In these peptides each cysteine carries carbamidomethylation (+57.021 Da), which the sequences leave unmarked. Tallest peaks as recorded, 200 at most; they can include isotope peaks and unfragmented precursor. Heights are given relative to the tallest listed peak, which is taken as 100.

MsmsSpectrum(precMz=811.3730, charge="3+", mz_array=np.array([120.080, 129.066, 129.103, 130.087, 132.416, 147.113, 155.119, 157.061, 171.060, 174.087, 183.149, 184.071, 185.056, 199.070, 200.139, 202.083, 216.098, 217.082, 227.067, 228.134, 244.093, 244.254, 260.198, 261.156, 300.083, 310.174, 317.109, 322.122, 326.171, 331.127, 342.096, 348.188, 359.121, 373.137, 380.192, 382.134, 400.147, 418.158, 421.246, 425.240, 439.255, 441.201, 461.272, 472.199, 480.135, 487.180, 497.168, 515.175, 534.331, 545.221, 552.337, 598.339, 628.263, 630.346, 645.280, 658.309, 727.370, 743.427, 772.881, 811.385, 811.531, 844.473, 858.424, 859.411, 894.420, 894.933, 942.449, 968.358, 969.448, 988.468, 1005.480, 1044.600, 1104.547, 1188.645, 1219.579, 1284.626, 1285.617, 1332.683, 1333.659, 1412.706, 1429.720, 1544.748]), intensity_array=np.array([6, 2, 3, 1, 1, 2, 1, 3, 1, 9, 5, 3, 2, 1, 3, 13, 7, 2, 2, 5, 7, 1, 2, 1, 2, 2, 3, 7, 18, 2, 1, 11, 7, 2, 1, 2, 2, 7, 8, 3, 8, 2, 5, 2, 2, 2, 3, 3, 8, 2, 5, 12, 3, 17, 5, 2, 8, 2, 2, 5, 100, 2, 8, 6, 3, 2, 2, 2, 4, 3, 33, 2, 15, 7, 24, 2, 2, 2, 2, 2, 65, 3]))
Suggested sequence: NSDTNINEDPLDVFMEHISNK - 0.99
PTMs: none
Molecular formula: C102H158N28O39S
Precursor error: +0.4 ppm
Backbone bonds with an ion: 16 of 20
From protein: Coiled-coil domain-containing protein 97 (LOC113497170, A0A7E5VVS6)
Observed mass: 2431.097 Da
Order not fixed by the main ion series: N1-S2, N5-I6, N7-E8, P10-L11
Assignments: 147.113 is y(1) | 261.156 is y(2) | 348.188 is y(3) | 461.272 is y(4) | 598.339 is y(5) | 727.370 is y(6) | 858.424 is y(7) | 1005.480 is y(8) | 1104.547 is y(9) | 1219.579 is y(10) | 1429.720 is y(12) | 1544.748 is y(13) | 772.881 is y(13)^2+ | 894.420 is y(15)^2+ | 202.083 is b(2) | 317.109 is b(3) | 418.158 is b(4) | 645.280 is b(6) | 129.103 is y(1)-H2O | 130.087 is y(1)-NH3 | 988.468 is y(8)-NH3 | 1412.706 is y(12)-NH3 | 942.449 is y(16)-NH3^2+ | 184.071 is b(2)-H2O | 185.056 is b(2)-NH3 | 300.083 is b(3)-NH3 | 400.147 is b(4)-H2O | 515.175 is b(5)-NH3 | 628.263 is b(6)-NH3 | 174.087 is a(2) | 199.070 is internal DT-H2O | 200.139 is internal NI-CO | 216.098 is internal TN | 217.082 is internal DT | 228.134 is internal NI | 244.093 is internal NE | 326.171 is internal DPL | 331.127 is internal DTN | 359.121 is internal NED | 380.192 is internal EHI | 425.240 is internal PLDV | 441.201 is internal DPLD | 545.221 is internal FMEH | 120.080 is imm F

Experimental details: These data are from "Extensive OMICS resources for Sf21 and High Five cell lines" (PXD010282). The study's record names Spodoptera frugiperda and Trichoplusia ni. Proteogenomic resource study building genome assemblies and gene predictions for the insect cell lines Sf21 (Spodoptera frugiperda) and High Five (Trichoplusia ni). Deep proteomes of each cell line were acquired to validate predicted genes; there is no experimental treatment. Recorded for this sample: strain: High Five; material: cells; extract: tryptic peptides, high pH reversed-phase prefractionated; method: MaxQuant Andromeda peak list, HCD FTMS. Proteins were subjected to digestion with trypsin. These are deconvoluted peaks, so an ion of higher charge, the precursor included, can appear at its 1+ m/z.